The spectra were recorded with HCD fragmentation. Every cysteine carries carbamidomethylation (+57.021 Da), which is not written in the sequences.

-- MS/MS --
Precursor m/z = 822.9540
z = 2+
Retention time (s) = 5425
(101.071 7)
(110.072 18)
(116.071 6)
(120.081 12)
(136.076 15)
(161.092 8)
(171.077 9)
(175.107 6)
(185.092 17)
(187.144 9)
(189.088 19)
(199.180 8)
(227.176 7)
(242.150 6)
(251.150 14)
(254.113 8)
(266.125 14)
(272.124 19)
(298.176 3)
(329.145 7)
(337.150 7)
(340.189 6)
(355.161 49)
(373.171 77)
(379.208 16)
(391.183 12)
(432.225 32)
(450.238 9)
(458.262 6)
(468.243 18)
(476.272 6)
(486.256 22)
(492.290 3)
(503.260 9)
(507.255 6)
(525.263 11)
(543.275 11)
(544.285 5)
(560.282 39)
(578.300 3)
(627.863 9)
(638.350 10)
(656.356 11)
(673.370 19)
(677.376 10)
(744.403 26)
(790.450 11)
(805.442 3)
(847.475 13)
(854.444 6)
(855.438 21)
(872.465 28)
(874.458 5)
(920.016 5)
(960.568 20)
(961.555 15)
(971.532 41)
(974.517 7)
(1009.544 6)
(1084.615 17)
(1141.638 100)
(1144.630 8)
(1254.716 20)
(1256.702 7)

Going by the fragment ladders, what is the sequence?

Precursor m/z = 822.9540, charge = 2+, neutral mass = 1643.893 Da.

y series, read from the C-terminus, beginning at water plus a proton (19.018):
y 432.225: +413.207 = a gap, not read here
y 503.260: +71.035 = A
y 560.282: +57.022 = G
y 673.370: +113.088 = L/I
y 744.403: +71.033 = A
y 872.465: +128.062 = Q
y 971.532: +99.067 = V
y 1084.615: +113.083 = L/I
y 1141.638: +57.023 = G
y 1254.716: +113.078 = L/I
MH+ minus the last y ion: 390.18 = a gap, not read here

b ions in order from the N-terminus, measured from a proton (1.007):
b2 189.088: +188.081 = a gap that may be G + M, or S + T (this step gives no order)
b4 391.183: +202.095 = a gap that may be A + M, or T + T (this step gives no order)

Sequence with mass gaps: [188.081][202.095]LGLVQALGA[413.207]. L = Leu or Ile.

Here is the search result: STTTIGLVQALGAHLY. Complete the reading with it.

The gap of 188.081 is ST, calculated 188.080.
The gap of 202.095 is TT, calculated 202.095.
The gap of 413.207 is HLY, calculated 413.206.
Total: 1643.888 Da calculated, 1643.893 Da from the precursor.

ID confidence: firm, 99%
Fragment matches: 101.071: imm. Q, 110.072: imm. H, 136.076: imm. Y, 161.092: a2, 171.077: b2-H2O, 189.088: b2, 242.150: internal ALG, 251.150: internal HL, 266.125: internal GAH, 272.124: b3-H2O, 373.171: b4-H2O, 379.208: internal LGAH, 391.183: b4, 432.225: y3, 486.256: b5-H2O, 503.260: y4, 543.275: b6-H2O, 560.282: y5, 627.863: y12++, 656.356: b7-H2O, 673.370: y6, 744.403: y7, 855.438: y8-NH3, 872.465: y8, 971.532: y9, 1084.615: y10, 1141.638: y11, 1254.716: y12